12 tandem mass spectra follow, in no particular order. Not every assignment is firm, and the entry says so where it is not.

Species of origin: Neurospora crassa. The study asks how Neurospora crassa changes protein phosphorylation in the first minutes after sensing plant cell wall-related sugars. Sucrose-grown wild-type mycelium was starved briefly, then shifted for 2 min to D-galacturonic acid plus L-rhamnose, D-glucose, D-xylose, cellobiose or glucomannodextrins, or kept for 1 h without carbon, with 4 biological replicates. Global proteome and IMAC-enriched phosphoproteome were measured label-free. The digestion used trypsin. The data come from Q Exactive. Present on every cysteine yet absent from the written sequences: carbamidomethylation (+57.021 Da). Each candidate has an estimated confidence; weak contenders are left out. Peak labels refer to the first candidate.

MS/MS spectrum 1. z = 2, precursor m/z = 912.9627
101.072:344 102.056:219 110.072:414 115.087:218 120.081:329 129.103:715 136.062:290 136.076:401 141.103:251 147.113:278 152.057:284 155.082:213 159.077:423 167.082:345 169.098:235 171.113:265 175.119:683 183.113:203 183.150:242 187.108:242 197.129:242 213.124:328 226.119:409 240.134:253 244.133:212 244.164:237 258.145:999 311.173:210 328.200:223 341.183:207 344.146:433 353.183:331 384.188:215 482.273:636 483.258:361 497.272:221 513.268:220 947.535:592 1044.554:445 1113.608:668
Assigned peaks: H immonium = 110.072, y1-H2O = 129.103, y1 = 147.113, b2 = 159.077, b3-H2O = 240.134, b3 = 258.145, int. PPAS = 353.183, y4 = 482.273, b6-H2O = 483.258, y9 = 947.535, y11-H3PO4 = 1113.608
Candidate peptides:
- SAVVGSLPS(ph)PPASLPTHK (strong)
Protein match: C2H2-type domain-containing protein (NCU00073, Q7RX77)
Position in protein: 104-121
Measured neutral mass: 1823.911 Da

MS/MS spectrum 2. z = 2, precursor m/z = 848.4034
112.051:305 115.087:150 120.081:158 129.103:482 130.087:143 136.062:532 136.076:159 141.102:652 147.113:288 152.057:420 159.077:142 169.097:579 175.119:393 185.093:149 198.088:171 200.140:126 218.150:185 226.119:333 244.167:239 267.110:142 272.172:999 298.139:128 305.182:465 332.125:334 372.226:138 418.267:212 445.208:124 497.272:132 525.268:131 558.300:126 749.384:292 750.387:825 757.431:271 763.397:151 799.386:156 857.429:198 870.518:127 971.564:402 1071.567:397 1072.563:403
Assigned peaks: y1-H2O = 129.103, y1-NH3 = 130.087, y1 = 147.113, a2 = 159.077, y4 = 372.226, y7 = 757.431, y8 = 870.518, y9 = 971.564
Candidate peptides:
- EGGSS(ph)QVTLTQRPAGK (weak)
- EGGS(ph)SQVTLTQRPAGK (very weak)
The peaks do not settle the modification site.
Protein match: Transcription factor iws-1 (iws-1, Q870S2)
Position in protein: 346-361
Measured neutral mass: 1694.792 Da

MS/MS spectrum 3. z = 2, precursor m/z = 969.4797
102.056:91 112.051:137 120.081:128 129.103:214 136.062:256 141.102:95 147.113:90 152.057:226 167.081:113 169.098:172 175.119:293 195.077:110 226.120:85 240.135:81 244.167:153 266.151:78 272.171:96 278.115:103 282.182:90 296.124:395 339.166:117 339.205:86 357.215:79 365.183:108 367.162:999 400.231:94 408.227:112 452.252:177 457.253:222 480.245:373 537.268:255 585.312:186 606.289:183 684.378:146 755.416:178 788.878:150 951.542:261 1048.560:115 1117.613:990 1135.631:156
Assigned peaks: int. PA-CO = 141.102, int. PA = 169.098, y1 = 175.119, int. PGA = 226.120, b3-H2O = 278.115, int. PAL = 282.182, b3 = 296.124, a4 = 339.166, int. PALG = 339.205, b4 = 367.162, y4 = 400.231, a5 = 452.252, y5 = 457.253, b5 = 480.245, b6 = 537.268, y6 = 585.312, b7-H3PO4 = 606.289, y7 = 684.378, y8 = 755.416, y10 = 951.542, y12-H2O = 1117.613, y12 = 1135.631
Candidate peptides:
- (pyro)-QSPALGS(ph)VPSPVAVQGPGAR (moderate)
- (pyro)-QSPALGSVPS(ph)PVAVQGPGAR (very weak)
The peaks do not settle the modification site.
Protein match: Bromo domain-containing protein (NCU09482, Q7SC01)
Position in protein: 181-200
Measured neutral mass: 1936.945 Da

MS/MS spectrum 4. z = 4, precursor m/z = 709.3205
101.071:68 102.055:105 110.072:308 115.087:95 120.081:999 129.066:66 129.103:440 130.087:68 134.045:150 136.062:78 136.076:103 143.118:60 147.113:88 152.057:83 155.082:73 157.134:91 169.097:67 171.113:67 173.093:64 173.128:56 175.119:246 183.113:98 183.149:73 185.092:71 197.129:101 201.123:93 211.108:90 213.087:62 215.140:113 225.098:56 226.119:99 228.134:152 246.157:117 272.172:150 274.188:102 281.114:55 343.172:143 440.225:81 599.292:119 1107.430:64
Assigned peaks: E immonium = 102.055, H immonium = 110.072, Y immonium = 136.076, y1 = 175.119, b2-NH3 = 211.108, b2 = 228.134, y2 = 246.157, y5 = 599.292, y9 = 1107.430
Candidate peptides:
- LNS(ph)PGLHSPSSLDITKDDYDHSEAR (very weak)
- LNSPGLHS(ph)PSSLDITKDDYDHSEAR (very weak)
The peaks do not settle the modification site.
Measured neutral mass: 2833.253 Da

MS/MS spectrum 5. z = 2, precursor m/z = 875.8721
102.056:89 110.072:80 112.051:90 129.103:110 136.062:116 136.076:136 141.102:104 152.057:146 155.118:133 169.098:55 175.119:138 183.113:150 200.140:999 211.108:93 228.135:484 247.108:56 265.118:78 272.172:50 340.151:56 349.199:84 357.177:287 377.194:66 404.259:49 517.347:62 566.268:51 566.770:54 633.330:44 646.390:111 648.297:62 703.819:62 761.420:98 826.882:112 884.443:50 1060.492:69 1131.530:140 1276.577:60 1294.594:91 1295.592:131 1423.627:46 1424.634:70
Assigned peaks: E immonium = 102.056, H immonium = 110.072, y1 = 175.119, b2-H3PO4 = 183.113, b4-H3PO4 = 377.194, p-H3PO4++ = 826.882, y11 = 1276.577
Candidate peptides:
- S(ph)IGHAEEDNDLESVR (weak)
Measured neutral mass: 1749.730 Da

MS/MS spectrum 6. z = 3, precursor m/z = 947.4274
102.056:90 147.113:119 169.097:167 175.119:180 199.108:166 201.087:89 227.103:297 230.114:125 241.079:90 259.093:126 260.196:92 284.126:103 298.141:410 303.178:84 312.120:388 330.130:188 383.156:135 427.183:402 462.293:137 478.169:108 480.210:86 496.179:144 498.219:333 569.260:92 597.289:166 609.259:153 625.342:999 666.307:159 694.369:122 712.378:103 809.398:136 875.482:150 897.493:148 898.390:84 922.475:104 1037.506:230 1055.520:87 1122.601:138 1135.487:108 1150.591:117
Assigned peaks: a1 = 102.056, y1 = 147.113, b2-H2O = 241.079, b2 = 259.093, y2 = 260.196, int. PAE = 298.141, b3-H2O = 312.120, b3 = 330.130, b4-H2O = 383.156, int. PAEE = 427.183, y4 = 462.293, b5-H2O = 480.210, b5 = 498.219, b6 = 569.260, int. PAEEAV = 597.289
Candidate peptides:
- EEAAPAEEAVSVAPEAETTS(ph)EAETTLK (weak)
- EEAAPAEEAVSVAPEAETT(ph)SEAETTLK (very weak)
- EEAAPAEEAVSVAPEAET(ph)TSEAETTLK (very weak)
The peaks do not settle the modification site.
Protein match: AMP-activated protein kinase glycogen-binding domain-containing protein (NCU06247, Q7SBR0)
Position in protein: 328-354
Measured neutral mass: 2839.260 Da

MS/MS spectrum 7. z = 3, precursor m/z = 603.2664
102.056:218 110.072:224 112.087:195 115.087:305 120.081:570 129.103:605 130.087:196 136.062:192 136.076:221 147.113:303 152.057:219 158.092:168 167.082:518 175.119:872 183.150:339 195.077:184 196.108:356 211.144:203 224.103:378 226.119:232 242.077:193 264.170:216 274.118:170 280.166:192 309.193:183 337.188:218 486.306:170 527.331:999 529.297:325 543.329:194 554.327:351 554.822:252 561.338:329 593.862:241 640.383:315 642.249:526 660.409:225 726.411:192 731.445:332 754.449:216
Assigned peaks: E immonium = 102.056, R-NH3 immonium = 112.087, y1-NH3 = 158.092, y1 = 175.119, y5++ = 264.170, y5 = 527.331, b6-H3PO4 = 642.249
Candidate peptides:
- RADDS(ph)DPSDELPLAAR (weak)
Measured neutral mass: 1806.777 Da

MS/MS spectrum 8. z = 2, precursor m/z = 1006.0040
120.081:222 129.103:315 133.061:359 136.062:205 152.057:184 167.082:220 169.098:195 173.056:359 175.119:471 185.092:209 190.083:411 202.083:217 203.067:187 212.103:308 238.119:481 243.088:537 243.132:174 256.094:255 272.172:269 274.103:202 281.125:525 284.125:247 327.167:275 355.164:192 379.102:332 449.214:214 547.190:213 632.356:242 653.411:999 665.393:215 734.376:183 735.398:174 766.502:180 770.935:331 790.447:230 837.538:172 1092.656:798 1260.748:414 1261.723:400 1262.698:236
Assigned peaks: y1-H2O = 129.103, b3-H2O = 256.094, b3 = 274.103, int. APSA = 327.167, b4-H2O = 355.164, int. PNS(ph) = 379.102, int. PNS(ph)PA = 547.190, y6 = 653.411, y14-H3PO4++ = 665.393, y7 = 766.502, y16-H3PO4++ = 770.935, y8 = 837.538, y11 = 1092.656, y13 = 1260.748
Candidate peptides:
- EGSVPNS(ph)PAPSAALPVGRPK (strong)
Protein match: Translation initiation factor 4B (NCU00457, Q7RXY7)
Position in protein: 305-324
Measured neutral mass: 2009.993 Da

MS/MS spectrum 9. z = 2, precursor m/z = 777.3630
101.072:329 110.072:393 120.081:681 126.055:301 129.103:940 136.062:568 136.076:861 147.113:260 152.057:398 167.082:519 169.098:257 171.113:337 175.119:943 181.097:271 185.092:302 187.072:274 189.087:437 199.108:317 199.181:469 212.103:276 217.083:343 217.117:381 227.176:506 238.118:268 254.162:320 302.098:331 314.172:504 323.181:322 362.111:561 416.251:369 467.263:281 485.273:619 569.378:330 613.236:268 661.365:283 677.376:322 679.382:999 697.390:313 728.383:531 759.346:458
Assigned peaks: a1 = 101.072, y1 = 175.119, y5 = 569.378, p-H3PO4++ = 728.383
Candidate peptides:
- QMQT(ph)PMTSPLAIR (weak)
- QMQTPMTS(ph)PLAIR (very weak)
The peaks do not settle the modification site.
Measured neutral mass: 1552.711 Da

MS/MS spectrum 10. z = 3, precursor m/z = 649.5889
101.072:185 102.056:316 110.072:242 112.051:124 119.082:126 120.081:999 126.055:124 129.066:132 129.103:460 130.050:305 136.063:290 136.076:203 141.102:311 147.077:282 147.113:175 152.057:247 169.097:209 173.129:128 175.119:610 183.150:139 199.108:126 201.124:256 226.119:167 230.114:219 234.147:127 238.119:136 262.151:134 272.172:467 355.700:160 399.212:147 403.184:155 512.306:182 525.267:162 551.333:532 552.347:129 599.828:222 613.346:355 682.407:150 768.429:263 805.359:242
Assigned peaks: E immonium = 102.056, F immonium = 120.081, y1-H2O = 129.103, y1 = 147.113, y2 = 234.147, y7++ = 403.184, y7 = 805.359
Candidate peptides:
- DGGS(ph)PADSLFDPETDESK (weak)
- DGGSPADS(ph)LFDPETDESK (very weak)
The peaks do not settle the modification site.
Measured neutral mass: 1945.745 Da

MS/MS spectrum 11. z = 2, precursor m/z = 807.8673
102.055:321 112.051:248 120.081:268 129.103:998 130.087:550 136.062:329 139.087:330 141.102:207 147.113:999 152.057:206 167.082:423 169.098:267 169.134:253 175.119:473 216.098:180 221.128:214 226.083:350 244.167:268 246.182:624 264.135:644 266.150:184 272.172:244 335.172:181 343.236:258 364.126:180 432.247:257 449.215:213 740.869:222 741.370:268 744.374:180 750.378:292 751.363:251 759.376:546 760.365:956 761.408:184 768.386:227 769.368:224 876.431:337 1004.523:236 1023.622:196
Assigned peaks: a1 = 102.055, y1-H2O = 129.103, y1-NH3 = 130.087, y1 = 147.113, a2 = 216.098, b2-H2O = 226.083, y2 = 246.182, y4 = 432.247, y7-NH3 = 744.374, y7 = 761.408, y8 = 876.431, y9 = 1004.523
Candidate peptides:
- ENS(ph)SIKDSIEGEVK (weak)
- ENSS(ph)IKDSIEGEVK (weak)
The peaks do not settle the modification site.
Protein match: Cytokinesis protein sepA (bni1, Q7RWH7)
Position in protein: 619-632
Measured neutral mass: 1613.720 Da

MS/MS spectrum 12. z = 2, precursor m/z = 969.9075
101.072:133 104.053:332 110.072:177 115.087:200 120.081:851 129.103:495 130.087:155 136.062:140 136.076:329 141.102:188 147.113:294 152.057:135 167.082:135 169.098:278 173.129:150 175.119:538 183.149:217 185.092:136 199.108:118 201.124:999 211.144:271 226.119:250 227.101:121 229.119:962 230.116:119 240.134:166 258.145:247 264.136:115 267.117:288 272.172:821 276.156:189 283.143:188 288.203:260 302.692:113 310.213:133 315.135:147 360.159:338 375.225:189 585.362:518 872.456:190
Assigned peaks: M immonium = 104.053, F immonium = 120.081, y1-H2O = 129.103, y1-NH3 = 130.087, Y immonium = 136.076, y1 = 147.113, int. PL-CO = 183.149, a2 = 201.124, int. PL = 211.144, b2 = 229.119, y2-H2O = 258.145, y2 = 276.156, int. PLV = 310.213, b3 = 360.159, y3 = 375.225, y5 = 585.362
Candidate peptides:
- DIMYFTDDDGT(ph)PLVEK (weak)
- DIMYFT(ph)DDDGTPLVEK (very weak)
The peaks do not settle the modification site.
Protein match: 6-phosphogluconate dehydrogenase, decarboxylating (ppm-2, Q7SFZ4)
Position in protein: 239-254
Measured neutral mass: 1937.800 Da